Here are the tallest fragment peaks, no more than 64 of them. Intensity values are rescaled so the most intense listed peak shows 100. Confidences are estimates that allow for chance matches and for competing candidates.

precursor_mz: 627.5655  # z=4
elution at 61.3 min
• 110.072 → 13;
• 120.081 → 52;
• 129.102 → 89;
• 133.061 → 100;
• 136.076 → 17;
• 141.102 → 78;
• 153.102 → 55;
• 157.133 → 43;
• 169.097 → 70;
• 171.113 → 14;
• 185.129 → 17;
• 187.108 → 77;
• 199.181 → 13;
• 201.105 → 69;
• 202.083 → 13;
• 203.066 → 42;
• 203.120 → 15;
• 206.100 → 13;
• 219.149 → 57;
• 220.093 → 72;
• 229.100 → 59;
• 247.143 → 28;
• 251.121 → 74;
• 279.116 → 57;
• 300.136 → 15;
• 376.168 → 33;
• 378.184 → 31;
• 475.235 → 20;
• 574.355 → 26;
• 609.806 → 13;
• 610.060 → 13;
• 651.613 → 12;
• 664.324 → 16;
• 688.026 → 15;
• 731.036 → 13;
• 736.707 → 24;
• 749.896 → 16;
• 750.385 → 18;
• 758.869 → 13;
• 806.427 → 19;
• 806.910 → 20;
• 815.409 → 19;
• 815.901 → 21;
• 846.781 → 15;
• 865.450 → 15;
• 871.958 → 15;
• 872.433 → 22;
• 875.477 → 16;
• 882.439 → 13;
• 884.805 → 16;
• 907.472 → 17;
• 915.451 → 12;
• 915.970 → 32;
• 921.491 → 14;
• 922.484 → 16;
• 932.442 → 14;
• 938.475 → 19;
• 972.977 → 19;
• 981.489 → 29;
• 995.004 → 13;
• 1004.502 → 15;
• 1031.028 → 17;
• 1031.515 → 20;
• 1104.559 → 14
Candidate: APMFVMGVNHEKYDNSLKIISN
Assignment confidence: 0.90
Modifications: none
Chemical formula: C111H175N29O33S2
Explained intensity: 40%
From protein: Glyceraldehyde-3-phosphate dehydrogenase (GAPDH, P04406)
Residues: 128-149
Precursor neutral mass: 2506.233 Da
Peak annotations: 110.072: imm(H), 120.081: imm(F), 133.061: y1, 136.076: imm(Y), 141.102: a2, 169.097: b2, 202.083: y2-H2O, 203.066: y2-NH3, 220.093: y2, 300.136: b3, 376.168: int. PMF, 378.184: int. MFV, 475.235: int. PMFV, 574.355: y5, 609.806: y21(4+), 610.060: y21(4+) iso1, 736.707: y19(3+), 915.970: y16(2+), 972.977: y17-NH3(2+), 981.489: y17(2+), 1031.028: y18(2+), 1104.559: y19(2+)

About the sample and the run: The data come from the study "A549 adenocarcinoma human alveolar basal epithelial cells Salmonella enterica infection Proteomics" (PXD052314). Organisms in this study: Escherichia coli and Homo sapiens. Experimental condition: strain: A549; material: cells. There was no protease digestion in this experiment. The spectra come from Orbitrap Exploris 480, and fragmentation was by HCD.